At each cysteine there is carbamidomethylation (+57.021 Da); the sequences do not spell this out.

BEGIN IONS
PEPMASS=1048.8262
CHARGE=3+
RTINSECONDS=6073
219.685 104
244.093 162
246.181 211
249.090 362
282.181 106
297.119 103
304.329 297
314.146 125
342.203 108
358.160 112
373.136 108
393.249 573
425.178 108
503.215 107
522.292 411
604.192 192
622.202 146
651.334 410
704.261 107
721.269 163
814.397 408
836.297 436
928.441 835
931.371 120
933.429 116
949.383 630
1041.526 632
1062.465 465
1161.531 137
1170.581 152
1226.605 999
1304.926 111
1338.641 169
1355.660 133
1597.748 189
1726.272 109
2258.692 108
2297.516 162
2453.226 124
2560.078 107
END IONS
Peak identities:
* 244.09 = int(DQ)
* 246.18 = y2
* 249.09 = b2
* 314.15 = int(QQG)
* 342.20 = int(DLL)
* 358.16 = int(EEV)
* 373.14 = int(EDQ)
* 393.25 = y3
* 522.29 = y4
* 604.19 = b5-H2O
* 622.20 = b5
* 651.33 = y5
* 721.27 = b6
* 814.40 = y6
* 836.30 = b7
* 928.44 = y7
* 931.37 = b8-H2O
* 949.38 = b8
* 1041.53 = y8
* 1062.47 = b9
* 1161.53 = b10
* 1226.61 = y10
* 1597.75 = y13
Candidates, best first:
1. M[Oxidation]TDEEVDLLVSGLEDQQGQINYEEFVK (99%)
Mods: oxidation on M1; Precursor mass error: +2.4 ppm; Intensity explained: 78%; Cleavages seen: 16 of 26; Observed mass: 3143.457 Da

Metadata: Proteins were subjected to digestion with trypsin. Spectrometer: Q Exactive.